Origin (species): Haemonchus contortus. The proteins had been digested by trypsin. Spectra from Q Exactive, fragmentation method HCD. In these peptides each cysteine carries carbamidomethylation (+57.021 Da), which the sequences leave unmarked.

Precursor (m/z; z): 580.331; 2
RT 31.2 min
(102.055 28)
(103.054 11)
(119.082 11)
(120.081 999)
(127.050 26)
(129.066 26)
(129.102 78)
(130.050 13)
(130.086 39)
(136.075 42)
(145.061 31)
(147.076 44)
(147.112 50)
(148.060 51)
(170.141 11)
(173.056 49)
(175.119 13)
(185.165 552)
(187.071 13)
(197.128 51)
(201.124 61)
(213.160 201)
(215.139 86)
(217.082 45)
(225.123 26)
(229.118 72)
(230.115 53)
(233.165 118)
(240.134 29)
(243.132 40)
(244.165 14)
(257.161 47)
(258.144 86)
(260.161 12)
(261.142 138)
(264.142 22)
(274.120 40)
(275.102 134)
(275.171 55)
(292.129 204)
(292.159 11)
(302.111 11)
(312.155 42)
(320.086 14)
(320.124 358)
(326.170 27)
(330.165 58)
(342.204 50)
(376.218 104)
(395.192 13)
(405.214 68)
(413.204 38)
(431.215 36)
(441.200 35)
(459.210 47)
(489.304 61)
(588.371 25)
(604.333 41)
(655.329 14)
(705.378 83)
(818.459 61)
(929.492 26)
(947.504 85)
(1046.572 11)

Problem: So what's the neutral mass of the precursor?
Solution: M = (m/z − 1.00728) × 2 = 1158.647 Da.

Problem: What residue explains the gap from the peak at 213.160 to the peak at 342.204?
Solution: The residue matching the gap of 129.044 is glutamate (E), residue mass 129.043.

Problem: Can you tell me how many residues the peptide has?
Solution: 10 residues in total.

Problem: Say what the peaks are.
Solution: 147.112 y1 +K | 275.171 y2 +Q | 376.218 y3 +T | 489.304 y4 +L | 604.333 y5 +D | 705.378 y6 +T | 818.459 y7 +I | 947.504 y8 +E | 1046.572 y9 +V | 213.160 b2 +IV | 342.204 b3 +E | 129.102 y1-H2O | 130.086 y1-NH3 | 257.161 y2-H2O | 258.144 y2-NH3 | 929.492 y8-H2O | 185.165 a2 | 312.155 int ITD-H2O | 330.165 int ITD | 431.215 int TDLT | 459.210 int EITD | 102.055 E immonium

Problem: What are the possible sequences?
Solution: IVEITDLTQK 99%

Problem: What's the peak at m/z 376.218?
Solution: The ion observed at m/z 376.218 is y3. It represents the last 3 residues (TQK), charge 1+.

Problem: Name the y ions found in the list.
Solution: y1, y2, y3, y4, y5, y6, y7, y8 and y9.

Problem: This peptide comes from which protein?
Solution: Fatty-acid and retinol-binding protein 1 (A0A7I4YF74), residues 127 to 136 (shared; other genes: 1).

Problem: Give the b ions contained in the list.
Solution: b2 and b3.